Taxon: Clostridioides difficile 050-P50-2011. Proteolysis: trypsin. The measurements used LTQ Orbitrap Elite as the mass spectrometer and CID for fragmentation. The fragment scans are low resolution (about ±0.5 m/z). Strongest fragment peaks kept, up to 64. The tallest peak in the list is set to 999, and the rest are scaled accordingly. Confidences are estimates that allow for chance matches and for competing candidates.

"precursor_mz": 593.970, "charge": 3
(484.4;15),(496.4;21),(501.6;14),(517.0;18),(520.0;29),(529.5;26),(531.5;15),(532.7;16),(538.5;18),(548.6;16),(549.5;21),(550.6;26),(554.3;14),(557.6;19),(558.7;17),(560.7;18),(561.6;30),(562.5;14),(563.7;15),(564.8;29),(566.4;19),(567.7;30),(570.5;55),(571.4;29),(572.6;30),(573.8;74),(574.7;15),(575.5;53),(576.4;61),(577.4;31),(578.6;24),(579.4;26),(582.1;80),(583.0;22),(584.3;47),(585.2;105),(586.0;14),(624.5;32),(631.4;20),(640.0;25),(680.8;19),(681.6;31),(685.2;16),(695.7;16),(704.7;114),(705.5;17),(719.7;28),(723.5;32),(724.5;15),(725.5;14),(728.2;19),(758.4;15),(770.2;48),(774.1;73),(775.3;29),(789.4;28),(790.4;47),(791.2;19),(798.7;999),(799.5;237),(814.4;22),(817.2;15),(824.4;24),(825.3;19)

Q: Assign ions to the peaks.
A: y4+ 496.4, y12++ 704.7, y6+ 723.5, y6+ iso1 724.5, y14++ 798.7, b8+ 814.4

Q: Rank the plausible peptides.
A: ALGMEKPSNENISYVK (secure, 99%)

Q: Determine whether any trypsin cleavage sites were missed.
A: Missed sites: 0.

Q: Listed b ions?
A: b8.

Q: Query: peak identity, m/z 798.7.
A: The signal at m/z 798.7 corresponds to y14++, namely the last 14 residues (GMEKPSNENISYVK), charge 2+.